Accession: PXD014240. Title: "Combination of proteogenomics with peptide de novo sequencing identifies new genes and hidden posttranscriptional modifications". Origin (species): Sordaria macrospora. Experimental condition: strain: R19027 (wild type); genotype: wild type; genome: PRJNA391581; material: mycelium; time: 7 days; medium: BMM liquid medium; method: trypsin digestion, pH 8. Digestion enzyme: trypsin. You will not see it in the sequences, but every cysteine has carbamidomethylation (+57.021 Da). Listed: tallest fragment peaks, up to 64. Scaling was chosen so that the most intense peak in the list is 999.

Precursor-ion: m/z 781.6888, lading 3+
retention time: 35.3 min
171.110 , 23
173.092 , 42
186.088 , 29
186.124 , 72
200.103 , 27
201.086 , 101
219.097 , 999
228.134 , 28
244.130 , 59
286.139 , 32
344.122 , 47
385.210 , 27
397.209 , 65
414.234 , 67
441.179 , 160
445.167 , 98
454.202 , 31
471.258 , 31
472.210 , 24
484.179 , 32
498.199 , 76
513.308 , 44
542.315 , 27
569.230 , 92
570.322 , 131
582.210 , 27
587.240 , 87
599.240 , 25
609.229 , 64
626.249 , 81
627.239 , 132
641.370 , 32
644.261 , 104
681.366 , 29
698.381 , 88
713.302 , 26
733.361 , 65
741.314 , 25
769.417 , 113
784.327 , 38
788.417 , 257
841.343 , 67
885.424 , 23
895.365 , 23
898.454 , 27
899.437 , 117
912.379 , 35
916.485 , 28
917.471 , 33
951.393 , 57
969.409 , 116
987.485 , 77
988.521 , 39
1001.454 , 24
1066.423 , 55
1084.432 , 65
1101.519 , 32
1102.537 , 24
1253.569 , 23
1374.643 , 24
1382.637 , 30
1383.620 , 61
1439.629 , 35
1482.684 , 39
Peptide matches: {"AATGGNDGPPMDGTNAQGKVEGVAE": "90%"}
Mods: none; Chemical formula: C94H151N29O39S; Calculated monoisotopic mass: 2342.0445 Da; Matched intensity: 66%; Backbone bonds with an ion: 9 of 24; Protein match: BolA-like protein (SMACR_06412, A0A8S8ZDF5); Taxon: Sordaria macrospora
Assignments:
- 219.097: y(2)
- 788.417: y(8)
- 1374.643: y(14)
- 244.130: b(3)
- 472.210: b(6)
- 587.240: b(7)
- 644.261: b(8)
- 741.314: b(9)
- 969.409: b(11)
- 1084.432: b(12)
- 201.086: y(2)-H2O
- 898.454: y(9)-H2O
- 899.437: y(9)-NH3
- 454.202: b(6)-H2O
- 569.230: b(7)-H2O
- 626.249: b(8)-H2O
- 627.239: b(8)-NH3
- 951.393: b(11)-H2O
- 1066.423: b(12)-H2O
- 173.092: int(AT)
- 186.088: int(NA)
- 186.124: int(GK)
- 200.103: int(AQ)
- 228.134: int(GVA)
- 286.139: int(VEG)
- 344.122: int(GGND)
- 385.210: int(VEGV)
- 414.234: int(GKVE)
- 441.179: int(PPMD)
- 498.199: int(PPMDG)